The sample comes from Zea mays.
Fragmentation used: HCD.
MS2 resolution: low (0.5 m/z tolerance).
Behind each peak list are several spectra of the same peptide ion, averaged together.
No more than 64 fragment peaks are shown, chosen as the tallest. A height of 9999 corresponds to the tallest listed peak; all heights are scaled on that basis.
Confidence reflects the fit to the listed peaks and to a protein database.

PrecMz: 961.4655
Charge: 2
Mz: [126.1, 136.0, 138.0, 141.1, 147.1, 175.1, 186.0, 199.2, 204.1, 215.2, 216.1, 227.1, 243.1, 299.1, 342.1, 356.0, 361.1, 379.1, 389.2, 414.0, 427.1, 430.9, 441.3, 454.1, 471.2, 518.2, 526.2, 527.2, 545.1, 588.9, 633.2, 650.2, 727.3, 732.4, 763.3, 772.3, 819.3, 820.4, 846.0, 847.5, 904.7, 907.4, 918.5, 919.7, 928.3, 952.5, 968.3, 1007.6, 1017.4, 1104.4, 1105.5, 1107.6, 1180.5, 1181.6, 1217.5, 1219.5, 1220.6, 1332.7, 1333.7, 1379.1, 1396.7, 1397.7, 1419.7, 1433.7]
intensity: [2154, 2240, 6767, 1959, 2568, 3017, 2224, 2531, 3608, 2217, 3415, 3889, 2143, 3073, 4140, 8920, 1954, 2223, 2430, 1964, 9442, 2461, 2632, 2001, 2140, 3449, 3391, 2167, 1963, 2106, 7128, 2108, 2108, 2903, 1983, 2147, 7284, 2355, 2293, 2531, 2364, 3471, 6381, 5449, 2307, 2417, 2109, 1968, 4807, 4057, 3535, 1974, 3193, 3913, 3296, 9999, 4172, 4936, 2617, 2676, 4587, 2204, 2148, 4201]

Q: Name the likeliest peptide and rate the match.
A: GTDSQTLDSVVSVDELEK
Confidence in the match: secure, 99%

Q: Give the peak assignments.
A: 147.1 y1; 361.1 b4; 389.2 y3; 471.2 b5-H2O; 518.2 y4; 633.2 y5; 732.4 y6; 772.3 y14-H2O++; 819.3 y7; 820.4 y7 isotope; 918.5 y8; 952.5 prec-H2O++; 1017.4 y9; 1104.4 y10; 1105.5 y10 isotope; 1219.5 y11; 1220.6 y11 isotope; 1332.7 y12; 1333.7 y12 isotope; 1433.7 y13

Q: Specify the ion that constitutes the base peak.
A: m/z 1219.5 is y11: the last 11 residues (DSVVSVDELEK), charge 1+.

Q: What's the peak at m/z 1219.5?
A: That peak, m/z 1219.5, is y11: the last 11 residues (DSVVSVDELEK), charge 1+.